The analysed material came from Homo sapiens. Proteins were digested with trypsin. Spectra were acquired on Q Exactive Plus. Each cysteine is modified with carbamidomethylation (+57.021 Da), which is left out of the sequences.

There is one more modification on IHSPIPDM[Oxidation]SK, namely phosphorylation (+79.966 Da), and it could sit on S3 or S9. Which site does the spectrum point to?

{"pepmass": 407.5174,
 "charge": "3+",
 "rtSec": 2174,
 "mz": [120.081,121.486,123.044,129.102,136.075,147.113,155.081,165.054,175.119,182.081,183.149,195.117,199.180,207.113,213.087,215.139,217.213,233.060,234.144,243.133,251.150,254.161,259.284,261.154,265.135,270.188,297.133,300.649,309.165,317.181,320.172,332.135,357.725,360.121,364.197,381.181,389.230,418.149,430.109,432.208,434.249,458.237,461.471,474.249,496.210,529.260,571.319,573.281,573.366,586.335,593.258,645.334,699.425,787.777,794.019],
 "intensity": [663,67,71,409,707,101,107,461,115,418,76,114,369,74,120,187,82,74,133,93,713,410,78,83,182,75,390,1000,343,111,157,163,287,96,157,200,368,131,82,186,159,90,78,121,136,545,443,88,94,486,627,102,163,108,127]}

Localized to S3: IHS[Phospho]PIPDM[Oxidation]SK. The ions y5++ at 297.133, y3 at 381.181 and y5 at 593.258 fit S3 and not S9.

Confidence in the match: 99%
Peak assignments:
| m/z | ion |
|---|---|
| 129.102 | y1-H2O |
| 147.113 | y1 |
| 234.144 | y2 |
| 251.150 | b2 |
| 265.135 | y5-CH4SO++ |
| 297.133 | y5++ |
| 317.181 | y3-CH4SO |
| 320.172 | b3-H3PO4 |
| 381.181 | y3 |
| 418.149 | b3 |
| 432.208 | y4-CH4SO |
| 496.210 | y4 |
| 529.260 | y5-CH4SO |
| 593.258 | y5 |